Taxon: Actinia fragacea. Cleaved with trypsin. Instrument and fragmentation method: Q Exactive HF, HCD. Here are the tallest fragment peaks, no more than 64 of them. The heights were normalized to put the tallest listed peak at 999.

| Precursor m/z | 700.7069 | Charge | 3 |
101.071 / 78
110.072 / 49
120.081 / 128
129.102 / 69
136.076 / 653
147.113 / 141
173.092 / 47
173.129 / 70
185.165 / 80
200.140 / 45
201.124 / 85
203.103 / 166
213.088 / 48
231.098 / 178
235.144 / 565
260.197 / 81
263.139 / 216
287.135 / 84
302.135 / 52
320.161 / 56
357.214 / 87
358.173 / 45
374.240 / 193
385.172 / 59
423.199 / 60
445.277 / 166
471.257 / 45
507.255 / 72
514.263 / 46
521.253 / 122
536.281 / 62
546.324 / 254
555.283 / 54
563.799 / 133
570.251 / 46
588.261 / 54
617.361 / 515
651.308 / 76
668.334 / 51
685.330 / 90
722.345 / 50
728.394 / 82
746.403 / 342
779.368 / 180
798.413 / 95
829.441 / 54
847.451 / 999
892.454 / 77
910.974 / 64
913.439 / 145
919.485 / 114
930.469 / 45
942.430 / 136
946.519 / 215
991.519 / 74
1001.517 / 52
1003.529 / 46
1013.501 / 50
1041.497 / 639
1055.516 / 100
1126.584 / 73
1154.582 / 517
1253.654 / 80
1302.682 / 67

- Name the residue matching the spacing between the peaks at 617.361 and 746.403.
  The gap equals 129.042 and corresponds to glutamate (E), which has a residue mass of 129.043.

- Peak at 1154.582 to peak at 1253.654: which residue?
  The gap comes to 99.072. The residue that fits is valine (V), residue mass 99.068.

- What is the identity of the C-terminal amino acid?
  Lysine, i.e. K.

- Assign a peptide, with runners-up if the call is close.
  VYGIDHIDQLVTEATANIK - confident

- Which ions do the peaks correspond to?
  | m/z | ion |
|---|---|
| 847.451 | y8 |
| 136.076 | immonium Y |
| 1041.497 | b9 |
| 235.144 | a2 |
| 1154.582 | b10 |
| 617.361 | y6 |
| 746.403 | y7 |
| 546.324 | y5 |
| 263.139 | b2 |
| 946.519 | y9 |
| 374.240 | y3 |
| 231.098 | int. TE |
| 203.103 | int. TE-CO |
| 445.277 | y4 |
| 913.439 | b8 |
| 147.113 | y1 |
| 521.253 | b9^2+ |
| 919.485 | y17^2+ |
| 798.413 | b7 |
| 685.330 | b6 |
| 357.214 | y3-NH3 |
| 201.124 | int. VT |
| 287.135 | int. TAN |
| 728.394 | y7-H2O |
| 260.197 | y2 |
| 1253.654 | b11 |
| 101.071 | immonium Q |
| 1126.584 | a10 |
| 173.129 | int. VT-CO |
| 129.102 | y1-H2O |
| 1302.682 | y12 |
| 910.974 | y17-NH3^2+ |
| 423.199 | int. GIDH |
| 320.161 | b3 |
| 829.441 | y8-H2O |
| 302.135 | int. TEA |
| 1013.501 | a9 |
| 110.072 | immonium H |
| 213.088 | int. TE-H2O |
| 173.092 | int. AT |
| 358.173 | int. ATAN |

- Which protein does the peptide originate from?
  Protein-L-isoaspartate O-methyltransferase (LOC116293416, A0A6P8HNT2, Actinia tenebrosa), residues 123 to 141.

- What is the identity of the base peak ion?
  That's y8 at m/z 847.451, in other words the last 8 residues (TEATANIK), charge 1+.

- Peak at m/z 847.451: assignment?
  The signal at m/z 847.451 corresponds to y8, namely the last 8 residues (TEATANIK), charge 1+.